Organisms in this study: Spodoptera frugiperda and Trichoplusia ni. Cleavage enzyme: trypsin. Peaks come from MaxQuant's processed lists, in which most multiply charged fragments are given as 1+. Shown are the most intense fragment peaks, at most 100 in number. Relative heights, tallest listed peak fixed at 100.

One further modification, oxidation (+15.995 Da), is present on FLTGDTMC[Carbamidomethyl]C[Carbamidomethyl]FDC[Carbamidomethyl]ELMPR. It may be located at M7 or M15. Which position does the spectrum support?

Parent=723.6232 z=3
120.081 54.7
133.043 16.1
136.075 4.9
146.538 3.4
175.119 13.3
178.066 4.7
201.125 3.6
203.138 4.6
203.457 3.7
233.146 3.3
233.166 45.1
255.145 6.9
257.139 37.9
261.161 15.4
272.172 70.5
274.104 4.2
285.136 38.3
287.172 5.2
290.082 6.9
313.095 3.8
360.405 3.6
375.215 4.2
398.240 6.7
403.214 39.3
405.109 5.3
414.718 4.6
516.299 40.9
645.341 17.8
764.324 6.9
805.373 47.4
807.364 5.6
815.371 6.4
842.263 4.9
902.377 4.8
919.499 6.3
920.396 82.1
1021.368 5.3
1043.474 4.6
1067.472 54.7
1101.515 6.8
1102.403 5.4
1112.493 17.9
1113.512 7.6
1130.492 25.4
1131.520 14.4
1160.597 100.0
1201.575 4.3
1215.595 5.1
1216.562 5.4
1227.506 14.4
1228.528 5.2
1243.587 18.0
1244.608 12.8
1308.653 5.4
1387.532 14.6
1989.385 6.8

The site turns out to be M7: FLTGDTM[Oxidation]C[Carbamidomethyl]C[Carbamidomethyl]FDC[Carbamidomethyl]ELMPR. What is seen for y6 at 805.373, y7 at 920.396 and y8 at 1067.472 fits M7 and does not fit M15.

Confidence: confident
Marked peaks: 175.12 = y1, 272.17 = y2, 403.21 = y3, 516.30 = y4, 645.34 = y5, 805.37 = y6, 920.40 = y7, 1067.47 = y8, 1227.51 = y9, 1387.53 = y10, 261.16 = b2, 1102.40 = b9, 255.15 = y2-17, 764.32 = b7-18, 233.17 = a2, 274.10 = int. TGD, 290.08 = int. C[Carbamidomethyl]E, 405.11 = int. DC[Carbamidomethyl]E, 120.08 = imm F, 133.04 = imm C(cam)